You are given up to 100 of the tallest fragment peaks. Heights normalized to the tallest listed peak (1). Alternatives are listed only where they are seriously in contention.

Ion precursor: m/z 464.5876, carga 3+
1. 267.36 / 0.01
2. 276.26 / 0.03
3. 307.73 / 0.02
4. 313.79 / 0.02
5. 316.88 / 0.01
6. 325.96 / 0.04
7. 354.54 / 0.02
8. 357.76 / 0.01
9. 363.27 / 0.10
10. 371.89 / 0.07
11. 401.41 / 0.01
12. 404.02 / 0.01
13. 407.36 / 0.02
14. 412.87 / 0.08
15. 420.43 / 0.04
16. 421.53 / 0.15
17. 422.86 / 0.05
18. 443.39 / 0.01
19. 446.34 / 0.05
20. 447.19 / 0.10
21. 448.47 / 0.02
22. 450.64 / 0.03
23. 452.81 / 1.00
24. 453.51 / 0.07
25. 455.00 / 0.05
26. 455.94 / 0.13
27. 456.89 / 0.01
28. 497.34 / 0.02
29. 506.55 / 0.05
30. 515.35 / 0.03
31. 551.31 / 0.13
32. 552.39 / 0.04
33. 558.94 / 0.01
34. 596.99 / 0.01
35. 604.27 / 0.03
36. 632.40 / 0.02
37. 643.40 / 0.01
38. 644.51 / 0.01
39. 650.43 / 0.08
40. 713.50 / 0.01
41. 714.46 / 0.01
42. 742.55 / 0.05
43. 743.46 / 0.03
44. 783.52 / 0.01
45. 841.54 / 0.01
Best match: VKENATVVSTSTR - 0.90
Calculated monoisotopic mass: 1390.7416 Da; Precursor error: -0.5 ppm; Intensity explained: 40%; Bonds covered: 4 of 12; Observed mass: 1390.741 Da
Fragment matches: 276.26 y2, 325.96 y6^2, 363.27 y3, 371.89 b7^2, 421.53 b8^2, 446.34 y4-H2O, 447.19 y4-NH3, 455.94 b9-H2O^2, 506.55 b10-H2O^2, 515.35 b10^2, 551.31 y5, 552.39 y5 iso1, 650.43 y6, 742.55 b7, 743.46 b7 iso1

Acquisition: The study covers Bathymodiolus thermophilus and Bathymodiolus azoricus. Sample conditions: material: gill tissue. Proteins were proteolysed with trypsin. Expect fragment mass errors of up to 0.5 m/z.